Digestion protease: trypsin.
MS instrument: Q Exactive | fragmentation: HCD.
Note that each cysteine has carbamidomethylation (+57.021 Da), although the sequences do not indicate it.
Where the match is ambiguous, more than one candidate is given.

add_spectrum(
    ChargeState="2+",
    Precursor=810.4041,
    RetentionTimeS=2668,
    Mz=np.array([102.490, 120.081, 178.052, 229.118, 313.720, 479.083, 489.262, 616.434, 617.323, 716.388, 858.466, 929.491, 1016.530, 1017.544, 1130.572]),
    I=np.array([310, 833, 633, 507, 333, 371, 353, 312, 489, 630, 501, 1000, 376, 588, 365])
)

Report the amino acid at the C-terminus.
K, that is, lysine.

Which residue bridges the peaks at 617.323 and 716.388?
The spacing of 99.065 matches valine (V), whose residue mass is 99.068.

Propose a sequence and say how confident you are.
IDFNNSAAAVQDINK [confident, 99%]

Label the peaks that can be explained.
120.081 is immonium F, 229.118 is b(2), 489.262 is y(4), 617.323 is y(5), 716.388 is y(6), 858.466 is y(8), 929.491 is y(9), 1016.530 is y(10), 1130.572 is y(11)